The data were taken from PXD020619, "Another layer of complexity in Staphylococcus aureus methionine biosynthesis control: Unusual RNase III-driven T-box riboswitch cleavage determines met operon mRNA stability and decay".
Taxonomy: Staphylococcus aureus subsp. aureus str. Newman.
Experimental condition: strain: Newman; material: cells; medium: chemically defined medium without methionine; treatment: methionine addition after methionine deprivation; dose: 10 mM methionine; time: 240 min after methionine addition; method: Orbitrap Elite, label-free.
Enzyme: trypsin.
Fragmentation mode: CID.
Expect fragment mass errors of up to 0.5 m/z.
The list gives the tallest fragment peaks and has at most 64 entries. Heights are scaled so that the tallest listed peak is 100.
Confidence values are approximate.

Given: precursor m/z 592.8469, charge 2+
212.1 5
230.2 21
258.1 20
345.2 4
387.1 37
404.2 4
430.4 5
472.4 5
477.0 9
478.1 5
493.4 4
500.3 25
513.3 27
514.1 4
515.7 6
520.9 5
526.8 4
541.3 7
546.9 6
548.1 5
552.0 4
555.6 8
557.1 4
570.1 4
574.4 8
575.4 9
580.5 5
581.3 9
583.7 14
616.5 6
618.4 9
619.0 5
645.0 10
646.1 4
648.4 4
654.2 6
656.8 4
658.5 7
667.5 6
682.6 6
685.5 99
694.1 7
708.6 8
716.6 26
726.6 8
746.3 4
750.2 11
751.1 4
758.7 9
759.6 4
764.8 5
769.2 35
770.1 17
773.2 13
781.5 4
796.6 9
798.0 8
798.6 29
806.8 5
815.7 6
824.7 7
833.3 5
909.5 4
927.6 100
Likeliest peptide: (cam)-SLEIPAIVGTK (prob. 75%)
Precursor neutral mass: 1183.679 Da
What each peak is: y9 at 927.6, y7 at 685.5, b3 at 387.1, y8 at 798.6, b4 at 500.3, a2 or y2-H2O at 230.2, b2 at 258.1, y7-H2O at 667.5, a4 at 472.4, y10^2 at 520.9, y4 at 404.2